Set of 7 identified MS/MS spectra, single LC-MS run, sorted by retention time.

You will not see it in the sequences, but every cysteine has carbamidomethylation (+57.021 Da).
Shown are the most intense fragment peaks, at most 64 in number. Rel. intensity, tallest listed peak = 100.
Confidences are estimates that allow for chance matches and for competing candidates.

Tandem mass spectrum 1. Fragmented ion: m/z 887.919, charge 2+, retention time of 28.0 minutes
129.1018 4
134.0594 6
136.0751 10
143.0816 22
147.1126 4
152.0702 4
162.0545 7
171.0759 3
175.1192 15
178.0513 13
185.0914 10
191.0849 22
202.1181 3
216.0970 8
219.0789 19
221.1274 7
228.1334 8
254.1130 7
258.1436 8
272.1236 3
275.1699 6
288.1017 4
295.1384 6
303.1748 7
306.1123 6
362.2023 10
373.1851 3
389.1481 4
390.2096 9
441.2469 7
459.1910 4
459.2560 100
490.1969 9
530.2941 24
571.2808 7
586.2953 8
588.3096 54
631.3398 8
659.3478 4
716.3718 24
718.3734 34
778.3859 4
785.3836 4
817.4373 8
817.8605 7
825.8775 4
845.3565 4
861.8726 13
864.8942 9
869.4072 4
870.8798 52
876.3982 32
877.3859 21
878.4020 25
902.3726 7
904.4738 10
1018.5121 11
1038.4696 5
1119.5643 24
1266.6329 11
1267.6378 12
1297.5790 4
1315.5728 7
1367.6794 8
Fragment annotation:
- y(1)-H2O, 129.1018
- y(1), 147.1126
- int(PS), 185.0914
- a(2), 191.0849
- int(TN), 216.0970
- b(2), 219.0789
- y(2)-NH3, 258.1436
- y(2), 275.1699
- b(3)-H2O, 288.1017
- b(3), 306.1123
- y(3), 362.2023
- b(4)-H2O, 389.1481
- y(4)-H2O, 441.2469
- y(4), 459.2560
- b(5)-H2O, 490.1969
- y(5), 530.2941
- y(6), 631.3398
- y(7), 718.3734
- y(15)++, 778.3859
- y(8), 817.4373
- parent-H2O++, 878.4020
- y(9), 904.4738
- y(10), 1018.5121
- b(10)-H2O, 1038.4696
- y(11), 1119.5643
- y(12), 1266.6329
- y(12) 13C, 1267.6378
- b(13)-H2O, 1297.5790
- b(13), 1315.5728
- y(13), 1367.6794
Match: SMSTTFTNSVSTAPSQK as its M+1 isotope
How sure: 99%
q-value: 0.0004

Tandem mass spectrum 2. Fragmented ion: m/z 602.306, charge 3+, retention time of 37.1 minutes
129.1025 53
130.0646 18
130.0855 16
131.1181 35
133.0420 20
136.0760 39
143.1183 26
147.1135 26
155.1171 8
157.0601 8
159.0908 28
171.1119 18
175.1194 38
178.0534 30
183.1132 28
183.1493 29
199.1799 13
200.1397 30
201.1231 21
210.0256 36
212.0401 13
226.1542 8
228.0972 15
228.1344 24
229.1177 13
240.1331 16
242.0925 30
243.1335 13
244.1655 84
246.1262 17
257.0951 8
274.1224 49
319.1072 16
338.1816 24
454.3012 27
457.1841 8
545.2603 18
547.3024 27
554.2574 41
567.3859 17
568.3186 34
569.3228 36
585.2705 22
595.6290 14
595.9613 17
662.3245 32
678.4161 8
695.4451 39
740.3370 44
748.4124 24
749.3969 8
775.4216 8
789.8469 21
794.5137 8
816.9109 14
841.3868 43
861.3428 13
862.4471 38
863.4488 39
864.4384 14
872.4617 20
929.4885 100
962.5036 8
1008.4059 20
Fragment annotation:
- Y immonium, 136.0760
- W immonium, 159.0908
- y(1), 175.1194
- y(2), 338.1816
- y(4), 554.2574
- y(9)++, 585.2705
- parent-NH3+++, 595.6290
- parent-NH3+++ 13C, 595.9613
- y(5), 740.3370
- b(6), 748.4124
- y(6), 841.3868
- b(7), 862.4471
- b(7) 13C, 863.4488
Match: IRYSLDNVTWSEYR as its M+3 isotope
How sure: 99%
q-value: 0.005

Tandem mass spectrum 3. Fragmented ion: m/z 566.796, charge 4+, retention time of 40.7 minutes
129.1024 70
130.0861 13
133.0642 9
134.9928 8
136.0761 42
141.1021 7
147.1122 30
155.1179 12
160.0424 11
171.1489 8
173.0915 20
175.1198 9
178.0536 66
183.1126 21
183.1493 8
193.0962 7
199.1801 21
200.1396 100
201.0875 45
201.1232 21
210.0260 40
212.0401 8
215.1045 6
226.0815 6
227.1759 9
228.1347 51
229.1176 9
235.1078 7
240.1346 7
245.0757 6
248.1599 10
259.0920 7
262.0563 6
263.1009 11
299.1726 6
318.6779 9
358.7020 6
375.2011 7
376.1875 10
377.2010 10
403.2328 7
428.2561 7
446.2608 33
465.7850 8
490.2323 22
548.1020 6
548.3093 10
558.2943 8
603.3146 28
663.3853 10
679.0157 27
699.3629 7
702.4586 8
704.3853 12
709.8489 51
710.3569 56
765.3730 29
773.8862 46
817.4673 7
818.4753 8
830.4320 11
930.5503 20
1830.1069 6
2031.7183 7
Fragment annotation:
- y(1)-H2O, 129.1024
- y(1)-NH3, 130.0861
- y(1), 147.1122
- int(LL-CO), 199.1801
- a(2), 200.1396
- int(DL-CO), 201.1232
- int(LL), 227.1759
- b(2), 228.1347
- int(DL), 229.1176
- int(FD-CO), 235.1078
- int(DE), 245.0757
- y(2), 248.1599
- int(EE), 259.0920
- int(FD), 263.1009
- b(3), 375.2011
- int(LFD), 376.1875
- y(4)-H2O, 428.2561
- y(4), 446.2608
- y(8)++, 465.7850
- b(4), 490.2323
- b(5), 603.3146
- y(17)+++, 679.0157
- b(6)-NH3, 699.3629
- y(6), 702.4586
- y(12)++, 709.8489
- y(12)++ 13C, 710.3569
- y(13)-NH3++, 765.3730
- y(13)++, 773.8862
- y(14)++, 830.4320
- y(8), 930.5503
Match: NLFDLLQDDEEVEKKPTTK as its M+2 isotope
How sure: 99%
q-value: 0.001

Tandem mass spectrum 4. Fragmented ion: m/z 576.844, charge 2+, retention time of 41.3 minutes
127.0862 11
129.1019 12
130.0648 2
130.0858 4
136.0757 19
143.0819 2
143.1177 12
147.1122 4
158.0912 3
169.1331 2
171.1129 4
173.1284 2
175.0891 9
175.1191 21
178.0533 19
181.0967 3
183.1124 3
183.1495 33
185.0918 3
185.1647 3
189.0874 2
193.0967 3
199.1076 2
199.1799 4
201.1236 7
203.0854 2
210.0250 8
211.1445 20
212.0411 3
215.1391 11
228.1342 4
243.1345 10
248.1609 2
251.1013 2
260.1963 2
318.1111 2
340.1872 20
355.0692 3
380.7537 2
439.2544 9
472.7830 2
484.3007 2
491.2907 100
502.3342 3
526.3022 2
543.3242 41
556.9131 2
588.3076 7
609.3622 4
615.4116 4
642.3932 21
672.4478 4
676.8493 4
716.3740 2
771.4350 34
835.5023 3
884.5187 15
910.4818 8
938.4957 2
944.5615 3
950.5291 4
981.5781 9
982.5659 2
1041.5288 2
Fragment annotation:
- a(2), 143.1177
- y(1)-NH3, 158.0912
- b(2), 171.1129
- int(SL-CO), 173.1284
- y(1), 175.1191
- int(SL-H2O), 183.1124
- int(LP-CO), 183.1495
- int(PS), 185.0918
- int(SL), 201.1236
- int(LP), 211.1445
- int(LE-CO), 215.1391
- int(LE), 243.1345
- int(PLE), 340.1872
- int(PLEV), 439.2544
- y(9)++, 491.2907
- y(5)-NH3, 526.3022
- y(5), 543.3242
- b(6), 609.3622
- y(6), 642.3932
- y(7), 771.4350
- y(8), 884.5187
- y(9), 981.5781
Match: GLPLEVPSLAR as its M+1 isotope
How sure: 99%
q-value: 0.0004

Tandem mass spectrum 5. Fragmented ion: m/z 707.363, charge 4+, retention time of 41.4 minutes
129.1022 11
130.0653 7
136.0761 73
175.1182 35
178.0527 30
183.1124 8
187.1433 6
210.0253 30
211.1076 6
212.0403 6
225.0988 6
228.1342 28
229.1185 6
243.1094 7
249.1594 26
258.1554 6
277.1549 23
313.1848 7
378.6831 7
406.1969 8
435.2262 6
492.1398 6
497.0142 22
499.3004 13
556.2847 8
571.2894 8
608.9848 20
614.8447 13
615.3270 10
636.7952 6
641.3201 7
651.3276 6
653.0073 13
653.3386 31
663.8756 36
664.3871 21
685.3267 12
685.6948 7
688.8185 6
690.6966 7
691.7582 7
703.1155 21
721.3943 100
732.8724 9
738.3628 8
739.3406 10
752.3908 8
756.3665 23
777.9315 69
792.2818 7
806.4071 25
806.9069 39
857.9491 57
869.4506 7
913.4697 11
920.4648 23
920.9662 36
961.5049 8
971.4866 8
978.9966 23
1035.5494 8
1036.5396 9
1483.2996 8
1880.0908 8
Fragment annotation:
- y(1), 175.1182
- b(2)-NH3, 211.1076
- b(2), 228.1342
- int(ID), 229.1185
- int(QN), 243.1094
- int(QAL), 313.1848
- b(5), 571.2894
- y(16)+++, 653.0073
- y(16)+++ 13C, 653.3386
- y(11)++, 663.8756
- b(6), 685.3267
- y(17)+++, 690.6966
- y(12)++, 721.3943
- b(7)-H2O, 738.3628
- b(7)-NH3, 739.3406
- y(19)+++, 752.3908
- b(7), 756.3665
- y(13)++, 777.9315
- y(14)++, 857.9491
- b(8), 869.4506
- y(15)-NH3++, 913.4697
- y(16)++, 978.9966
- y(17)++, 1035.5494
Match: LNSQQNALNQCIDVVRDQQALLER as its M+1 isotope
How sure: 90%
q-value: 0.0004

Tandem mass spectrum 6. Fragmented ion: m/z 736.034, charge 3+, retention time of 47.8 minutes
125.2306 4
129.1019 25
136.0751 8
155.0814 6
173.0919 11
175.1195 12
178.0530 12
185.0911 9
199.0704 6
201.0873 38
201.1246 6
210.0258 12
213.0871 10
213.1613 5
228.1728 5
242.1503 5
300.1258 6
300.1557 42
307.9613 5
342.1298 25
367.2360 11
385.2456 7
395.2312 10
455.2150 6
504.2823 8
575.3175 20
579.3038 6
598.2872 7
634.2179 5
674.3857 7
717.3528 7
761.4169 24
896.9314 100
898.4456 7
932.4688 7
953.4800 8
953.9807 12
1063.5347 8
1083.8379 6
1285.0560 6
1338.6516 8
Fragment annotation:
- y(1)-H2O, 129.1019
- a(2), 173.0919
- int(PD-CO), 185.0911
- b(2), 201.0873
- int(PD), 213.0871
- int(VI), 213.1613
- b(3), 300.1557
- int(PDE), 342.1298
- b(4)-H2O, 395.2312
- int(IPDE), 455.2150
- y(15)++, 896.9314
- y(8), 932.4688
- y(16)++, 953.4800
- y(16)++ 13C, 953.9807
- y(9), 1063.5347
- y(11), 1338.6516
Match: EAVIPDEIFQMTADEVNRK as its M+1 isotope
How sure: 90%
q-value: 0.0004

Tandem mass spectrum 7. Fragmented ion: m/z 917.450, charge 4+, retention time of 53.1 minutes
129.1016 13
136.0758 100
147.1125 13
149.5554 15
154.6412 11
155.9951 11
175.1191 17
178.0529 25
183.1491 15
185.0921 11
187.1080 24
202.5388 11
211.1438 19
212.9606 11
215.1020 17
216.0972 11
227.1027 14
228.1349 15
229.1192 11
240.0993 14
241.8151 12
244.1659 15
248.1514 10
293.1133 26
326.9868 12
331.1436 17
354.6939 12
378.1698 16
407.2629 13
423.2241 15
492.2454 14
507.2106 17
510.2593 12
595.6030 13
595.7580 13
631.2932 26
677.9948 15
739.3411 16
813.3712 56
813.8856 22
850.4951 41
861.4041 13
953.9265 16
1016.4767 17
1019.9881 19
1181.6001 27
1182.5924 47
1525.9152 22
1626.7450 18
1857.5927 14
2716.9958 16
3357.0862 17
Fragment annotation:
- Y immonium, 136.0758
- y(1), 175.1191
- a(2), 187.1080
- b(2), 215.1020
- b(3), 378.1698
- int(PPLD), 423.2241
- b(4), 507.2106
- int(PPLDS), 510.2593
- y(5), 631.2932
- int(PEQQQQ), 739.3411
- y(13)++, 813.3712
- y(14)-NH3++, 861.4041
- y(17)++, 1019.9881
- y(20)++, 1181.6001
Match: DVYESSPPLDSLPLINVSLPEQQQQQQNNNNR as its M+2 isotope
How sure: 90%
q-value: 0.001

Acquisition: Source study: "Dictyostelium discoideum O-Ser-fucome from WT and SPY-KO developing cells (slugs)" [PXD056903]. Sample species: Dictyostelium discoideum. Anti-FOS antibody bead immunoprecipitation from CHAPS lysate, elution with methylfucoside in urea, reduction, alkylation, LysC/trypsin digestion, C18 cleanup; nanoLC 75 min gradient, Q Exactive Plus, stepped HCD, top 20. Sample details: strain: AX3; genotype: wild type; treatment: immunoprecipitation with anti-O-Ser-fucose antibody; extract: anti-FOS immunoprecipitate. The sample was digested using trypsin. Fragmentation by HCD; spectra measured on Q Exactive Plus.